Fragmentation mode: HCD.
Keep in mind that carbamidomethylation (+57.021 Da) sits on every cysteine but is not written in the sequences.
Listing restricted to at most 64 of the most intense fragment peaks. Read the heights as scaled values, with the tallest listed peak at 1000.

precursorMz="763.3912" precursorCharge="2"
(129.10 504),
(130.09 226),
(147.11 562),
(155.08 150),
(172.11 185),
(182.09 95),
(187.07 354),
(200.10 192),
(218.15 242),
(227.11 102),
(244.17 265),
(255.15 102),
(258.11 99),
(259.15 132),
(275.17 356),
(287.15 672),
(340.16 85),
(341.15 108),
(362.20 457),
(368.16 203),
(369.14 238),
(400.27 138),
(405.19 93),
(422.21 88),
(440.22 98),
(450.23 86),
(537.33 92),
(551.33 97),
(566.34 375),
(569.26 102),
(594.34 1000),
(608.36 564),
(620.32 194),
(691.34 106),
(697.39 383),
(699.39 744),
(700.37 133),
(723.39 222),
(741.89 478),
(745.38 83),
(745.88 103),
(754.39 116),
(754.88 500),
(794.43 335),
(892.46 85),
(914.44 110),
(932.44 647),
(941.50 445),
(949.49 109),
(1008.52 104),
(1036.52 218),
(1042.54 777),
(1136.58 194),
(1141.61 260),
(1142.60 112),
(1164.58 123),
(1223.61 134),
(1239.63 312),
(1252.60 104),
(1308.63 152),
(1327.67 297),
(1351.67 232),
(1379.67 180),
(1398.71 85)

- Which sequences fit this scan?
  [Carbamyl]-SRPPLPGSGGSQSGAK, 99%

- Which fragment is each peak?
  b5 at 594.34 | b2 at 287.15 | y11 at 932.44 | y1 at 147.11 | y1-H2O at 129.10 | precursor-NH3^2+ at 754.88 | y4 at 362.20 | a5 at 566.34 | y3 at 275.17 | y14 at 1239.63 | y2 at 218.15 | a15 at 1351.67 | y1-NH3 at 130.09 | b11 at 1036.52 | y14^2+ at 620.32 | a12 at 1136.58 | b15 at 1379.67 | b14 at 1308.63 | int(PG) at 155.08 | a2 at 259.15 | b12 at 1164.58 | precursor-H2O^2+ at 754.39 | y11-H2O at 914.44 | b10 at 949.49 | y8 at 691.34 | a11 at 1008.52 | b9 at 892.46

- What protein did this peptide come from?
  Protein phosphatase methylesterase 1 (PPME1, Q9Y570), residues 15 to 30.

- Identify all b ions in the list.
  b2, b5, b9, b10, b11, b12, b14 and b15.

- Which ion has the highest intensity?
  The signal at m/z 594.34 corresponds to b5, namely the first 5 residues (SRPPL), charge 1+.